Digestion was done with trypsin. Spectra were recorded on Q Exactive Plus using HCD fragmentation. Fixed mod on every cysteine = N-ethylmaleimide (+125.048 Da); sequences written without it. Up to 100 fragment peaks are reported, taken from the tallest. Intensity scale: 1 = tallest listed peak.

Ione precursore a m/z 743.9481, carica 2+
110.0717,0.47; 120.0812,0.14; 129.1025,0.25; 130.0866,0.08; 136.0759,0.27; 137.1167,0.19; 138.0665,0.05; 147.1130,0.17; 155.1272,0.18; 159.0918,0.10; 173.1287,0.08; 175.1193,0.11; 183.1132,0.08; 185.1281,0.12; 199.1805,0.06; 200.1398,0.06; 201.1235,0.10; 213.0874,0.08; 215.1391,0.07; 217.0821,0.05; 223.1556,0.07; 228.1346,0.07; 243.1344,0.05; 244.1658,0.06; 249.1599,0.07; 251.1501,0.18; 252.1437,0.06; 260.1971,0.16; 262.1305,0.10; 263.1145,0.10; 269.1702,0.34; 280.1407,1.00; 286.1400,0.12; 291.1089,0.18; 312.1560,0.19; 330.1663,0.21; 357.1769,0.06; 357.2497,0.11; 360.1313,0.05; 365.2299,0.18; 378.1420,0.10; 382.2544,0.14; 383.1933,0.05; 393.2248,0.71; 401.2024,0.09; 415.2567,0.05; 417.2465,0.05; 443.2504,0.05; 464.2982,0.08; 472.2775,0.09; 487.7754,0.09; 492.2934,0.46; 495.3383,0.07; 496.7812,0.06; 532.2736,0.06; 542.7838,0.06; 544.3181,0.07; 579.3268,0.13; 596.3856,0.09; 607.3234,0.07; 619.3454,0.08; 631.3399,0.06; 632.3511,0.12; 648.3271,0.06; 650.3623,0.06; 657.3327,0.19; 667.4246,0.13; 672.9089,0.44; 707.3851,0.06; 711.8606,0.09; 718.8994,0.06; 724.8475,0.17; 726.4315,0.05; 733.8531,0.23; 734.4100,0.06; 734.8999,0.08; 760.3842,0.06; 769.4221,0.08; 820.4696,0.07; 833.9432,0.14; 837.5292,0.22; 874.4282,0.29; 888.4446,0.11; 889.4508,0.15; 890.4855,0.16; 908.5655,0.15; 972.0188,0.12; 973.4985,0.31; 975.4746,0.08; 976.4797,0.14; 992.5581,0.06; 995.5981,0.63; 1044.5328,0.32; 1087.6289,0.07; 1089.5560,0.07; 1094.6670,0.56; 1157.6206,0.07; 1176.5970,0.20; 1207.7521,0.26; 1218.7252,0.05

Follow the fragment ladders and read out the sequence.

Precursor record: m/z 743.9481 | charge 2+ | neutral mass 1485.882 Da.

y fragments, read from the C-terminus, starting with one water and one proton (19.018):
y1 155.1272: +136.1094 = K(+8.01)
y2 269.1702: +114.0430 = N
y3 382.2544: +113.0842 = L/I
y4 495.3383: +113.0839 = L/I
y5 596.3856: +101.0473 = T
y6 667.4246: +71.0390 = A
y8 837.5292: +170.1046 = a gap (could be A + V, or G + L/I, in either order)
y9 908.5655: +71.0363 = A
y10 995.5981: +87.0326 = S
y11 1094.6670: +99.0689 = V
y12 1207.7521: +113.0851 = L/I
How far from the last y ion to MH+? 279.14 = unidentified residues

The b series is read from the N-terminus and starts from a proton (1.007):
b 280.1407: +279.1334 = unidentified residues
b 393.2248: +113.0841 = L/I
b 492.2934: +99.0686 = V
b 579.3268: +87.0334 = S
b 650.3623: +71.0355 = A
b 707.3851: +57.0228 = G
b 820.4696: +113.0845 = L/I
b 992.5581: +172.0885 = a gap (could be A + T, in either order)
b 1218.7252: +226.1671 = maybe L/I + L/I
From the last b ion to the whole peptide (MH+ - H2O): 250.15 = a gap (could be H + L/I, in either order)

These steps get as far as <279.1334>LVSAGLATLLNK[Label:13C(6)15N(2)], leaving the gaps open. L = Leu or Ile.

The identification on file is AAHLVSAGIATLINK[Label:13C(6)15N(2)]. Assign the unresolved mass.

- AAH: calculated 279.133, observed 279.1334
The peptide's calculated mass is 1485.876 Da.

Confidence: 99%
What each peak is: [(110.0717, "H immonium"), (137.1167, "y1-H2O"), (155.1272, "y1"), (185.1281, "int IA"), (200.1398, "int IN-CO"), (215.1391, "int TL"), (223.1556, "int HL-CO"), (228.1346, "int IN"), (251.1501, "int HL"), (252.1437, "a3"), (262.1305, "b3-H2O"), (269.1702, "y2"), (280.1407, "b3"), (365.2299, "y3-NH3"), (382.2544, "y3"), (393.2248, "b4"), (464.2982, "a5"), (487.7754, "b11-H2O²⁺"), (492.2934, "b5"), (495.3383, "y4"), (496.7812, "b11²⁺"), (544.3181, "b12-H2O²⁺"), (579.3268, "b6"), (596.3856, "y5"), (632.3511, "b7-H2O"), (650.3623, "b7"), (667.4246, "y6"), (672.9089, "y13²⁺"), (707.3851, "b8"), (820.4696, "b9"), (837.5292, "y8"), (908.5655, "y9"), (992.5581, "b11"), (995.5981, "y10"), (1087.6289, "b12-H2O"), (1094.6670, "y11"), (1207.7521, "y12"), (1218.7252, "b13")]